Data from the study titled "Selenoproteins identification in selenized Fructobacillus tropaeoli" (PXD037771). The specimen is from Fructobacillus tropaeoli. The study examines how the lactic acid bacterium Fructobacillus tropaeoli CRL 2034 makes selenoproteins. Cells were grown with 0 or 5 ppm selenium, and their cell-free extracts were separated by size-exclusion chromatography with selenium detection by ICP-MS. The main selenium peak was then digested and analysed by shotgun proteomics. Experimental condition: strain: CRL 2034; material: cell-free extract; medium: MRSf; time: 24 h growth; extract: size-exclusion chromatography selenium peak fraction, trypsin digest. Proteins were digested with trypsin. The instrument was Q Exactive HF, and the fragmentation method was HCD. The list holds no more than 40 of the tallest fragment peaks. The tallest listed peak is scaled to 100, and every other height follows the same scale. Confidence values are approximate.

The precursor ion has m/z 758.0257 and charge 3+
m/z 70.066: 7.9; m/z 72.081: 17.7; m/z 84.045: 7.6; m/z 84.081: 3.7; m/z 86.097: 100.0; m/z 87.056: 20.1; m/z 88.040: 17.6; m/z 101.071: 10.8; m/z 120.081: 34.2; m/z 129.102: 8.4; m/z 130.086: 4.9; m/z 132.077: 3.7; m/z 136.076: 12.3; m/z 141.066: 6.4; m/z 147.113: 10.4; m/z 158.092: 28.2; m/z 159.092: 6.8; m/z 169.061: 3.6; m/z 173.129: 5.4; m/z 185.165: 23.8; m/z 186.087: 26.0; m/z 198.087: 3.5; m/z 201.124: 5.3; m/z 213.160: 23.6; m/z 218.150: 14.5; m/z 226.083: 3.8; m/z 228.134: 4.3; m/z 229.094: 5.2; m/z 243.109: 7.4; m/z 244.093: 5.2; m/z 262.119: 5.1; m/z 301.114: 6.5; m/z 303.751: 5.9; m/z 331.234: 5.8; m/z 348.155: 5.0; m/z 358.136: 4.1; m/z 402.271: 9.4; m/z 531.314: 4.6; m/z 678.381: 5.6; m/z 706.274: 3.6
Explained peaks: [(147.113, "y1 +K"), (218.150, "y2 +A"), (331.234, "y3 +L"), (402.271, "y4 +A"), (531.314, "y5 +E"), (678.381, "y6 +F"), (186.087, "b2 +NA"), (301.114, "b3 +D"), (706.274, "b6 +QNY"), (129.102, "y1-H2O"), (130.086, "y1-NH3"), (201.124, "y2-NH3"), (169.061, "b2-NH3"), (87.056, "a1"), (158.092, "a2"), (228.134, "internal-IN"), (229.094, "internal-NN"), (243.109, "internal-QN"), (244.093, "internal-DQ"), (262.119, "internal-FN"), (348.155, "internal-AFE"), (358.136, "internal-DQN"), (84.045, "Imm-E-H2O"), (84.081, "Imm-K-NH3"), (86.097, "Imm-L/I"), (88.040, "Imm-D"), (101.071, "Imm-Q"), (120.081, "Imm-F"), (136.076, "Imm-Y")]
Ranking: {"NADQNYFNNQSINAFEALAK": 0.90}
Formula: C99H146N28O34
Calculated mass: 2271.0556 Da
Precursor error: -0.2 ppm
Matched intensity: 78%
Protein: Stomatin/prohibitin superfamily (HflC) (R53137_KAKDMLNK_00620, A0ABM9MSF9)
Residues: 236-255
Organism: Fructobacillus tropaeoli
Neutral mass: 2271.055 Da
Stretches of unproven order: N1-A2, Q4-Y6, F7-A14